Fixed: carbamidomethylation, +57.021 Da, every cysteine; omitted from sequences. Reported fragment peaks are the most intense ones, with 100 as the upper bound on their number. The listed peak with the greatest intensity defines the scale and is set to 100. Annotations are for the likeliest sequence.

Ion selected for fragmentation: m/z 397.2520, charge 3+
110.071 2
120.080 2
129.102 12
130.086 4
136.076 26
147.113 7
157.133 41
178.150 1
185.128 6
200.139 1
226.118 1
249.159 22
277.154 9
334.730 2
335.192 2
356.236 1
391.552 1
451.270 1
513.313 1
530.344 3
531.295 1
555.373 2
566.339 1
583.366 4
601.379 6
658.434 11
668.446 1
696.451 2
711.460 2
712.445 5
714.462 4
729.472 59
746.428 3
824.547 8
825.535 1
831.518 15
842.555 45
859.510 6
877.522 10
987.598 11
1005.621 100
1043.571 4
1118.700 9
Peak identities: {"y1 +K": 147.113, "y4 +RNI": 530.344, "y5 +K": 658.434, "y6 +A": 729.472, "y7 +L": 842.555, "y8 +Y": 1005.621, "y9 +I": 1118.700, "b2 +AI": 185.128, "y1-H2O": 129.102, "y1-NH3": 130.086, "y4-NH3": 513.313, "y6-NH3": 712.445, "y7-NH3": 825.535, "a2": 157.133, "AK internal": 200.139, "IY-CO internal": 249.159, "IY internal": 277.154, "Imm-Y": 136.076}
Peptide call: AIYLAKRNIK
How sure: 0.99
PTMs: none; Elemental formula: C55H96N16O13; Calculated monoisotopic mass: 1188.7343 Da; Precursor error: -0.1 ppm; Explained intensity: 79%; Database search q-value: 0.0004; Source protein: Regulator of G-protein signaling 9 (RGS9, O75916); Taxon: Homo sapiens; Observed mass: 1188.734 Da; Residues the ladder does not order: R7-I9

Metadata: Species sampled: Homo sapiens. Enzyme: none (no digestion step). These spectra were measured on Orbitrap Fusion Lumos.